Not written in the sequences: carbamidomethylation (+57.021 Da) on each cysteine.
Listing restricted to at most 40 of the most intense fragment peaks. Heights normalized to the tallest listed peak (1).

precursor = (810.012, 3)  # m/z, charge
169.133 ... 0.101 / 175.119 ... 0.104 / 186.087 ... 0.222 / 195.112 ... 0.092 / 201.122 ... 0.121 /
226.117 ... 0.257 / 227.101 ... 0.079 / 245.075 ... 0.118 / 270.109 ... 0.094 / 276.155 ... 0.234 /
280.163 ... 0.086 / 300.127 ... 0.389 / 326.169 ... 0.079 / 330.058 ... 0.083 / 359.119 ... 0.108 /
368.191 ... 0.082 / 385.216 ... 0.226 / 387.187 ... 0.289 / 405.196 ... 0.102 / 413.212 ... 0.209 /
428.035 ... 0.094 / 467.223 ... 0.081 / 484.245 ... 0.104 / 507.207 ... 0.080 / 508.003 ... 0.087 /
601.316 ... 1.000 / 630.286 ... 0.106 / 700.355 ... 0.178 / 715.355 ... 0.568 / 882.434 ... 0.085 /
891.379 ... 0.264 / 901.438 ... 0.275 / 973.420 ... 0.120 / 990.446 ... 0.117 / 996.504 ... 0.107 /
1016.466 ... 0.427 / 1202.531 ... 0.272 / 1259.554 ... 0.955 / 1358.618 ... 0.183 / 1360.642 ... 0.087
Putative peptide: ANNIAY[Phospho]EDVVGGEDWNPVEEK
Confidence: 90%
Modifications: phosphorylation on Y6
Formula: C102H151N26O41P
Matched intensity: 72%
Bond coverage: 13 of 20
Measured neutral mass: 2427.014 Da
Residues whose order the peaks leave open: A1-N2, Y6-V9, G12-E13, P17-V18, E20-K21
Peak labels:
- 186.087: b2
- 245.075: int ED
- 276.155: y2
- 300.127: b3
- 326.169: int PVE
- 359.119: int GGED
- 385.216: a4
- 387.187: y3-H2O
- 405.196: y3
- 413.212: b4
- 467.223: b5-NH3
- 484.245: b5
- 601.316: y5
- 630.286: y11 2+
- 715.355: y6
- 901.438: y7
- 1016.466: y8
- 1202.531: y10
- 1259.554: y11
- 1358.618: y12

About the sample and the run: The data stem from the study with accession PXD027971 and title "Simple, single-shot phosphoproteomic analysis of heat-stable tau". Species in the dataset: Macaca mulatta and Rattus norvegicus. Conditions of this sample: material: dorsolateral prefrontal cortex; time: 7 years of age; age group: young; extract: heat-stable fraction, TiO2 phosphopeptide enrichment. Proteins were proteolysed with trypsin. Acquired on Q Exactive.